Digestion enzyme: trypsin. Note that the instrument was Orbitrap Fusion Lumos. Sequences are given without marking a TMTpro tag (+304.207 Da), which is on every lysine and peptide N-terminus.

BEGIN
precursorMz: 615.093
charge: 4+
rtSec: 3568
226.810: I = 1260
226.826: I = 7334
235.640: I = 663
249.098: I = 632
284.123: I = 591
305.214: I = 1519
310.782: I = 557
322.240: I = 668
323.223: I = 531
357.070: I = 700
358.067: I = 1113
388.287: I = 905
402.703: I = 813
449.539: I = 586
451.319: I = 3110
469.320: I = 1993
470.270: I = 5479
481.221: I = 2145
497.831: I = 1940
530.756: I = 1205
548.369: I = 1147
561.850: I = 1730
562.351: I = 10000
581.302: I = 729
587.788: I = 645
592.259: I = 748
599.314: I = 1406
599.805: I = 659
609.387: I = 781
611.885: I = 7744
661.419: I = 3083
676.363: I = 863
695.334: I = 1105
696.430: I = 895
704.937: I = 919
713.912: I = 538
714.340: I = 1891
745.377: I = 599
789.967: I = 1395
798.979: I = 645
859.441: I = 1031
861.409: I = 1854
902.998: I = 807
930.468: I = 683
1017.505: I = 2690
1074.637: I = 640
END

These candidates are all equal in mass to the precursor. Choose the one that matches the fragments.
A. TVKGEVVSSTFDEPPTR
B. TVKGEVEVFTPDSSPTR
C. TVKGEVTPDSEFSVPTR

A
Looking at matched b and y ions, we get 12 for A, 4 for B and 4 for C.

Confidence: 99%
Peak identities: y4 (470.270), y4++ (235.640), y5 (599.314), y6 (714.340), y7 (861.409), b3++ (469.320), b4++ (497.831), b5++ (562.351), b6++ (611.885), b7++ (661.419), b8++ (704.937), b10++ (798.979), y5-H2O (581.302), b10-H2O++ (789.967), whole tag (305.214)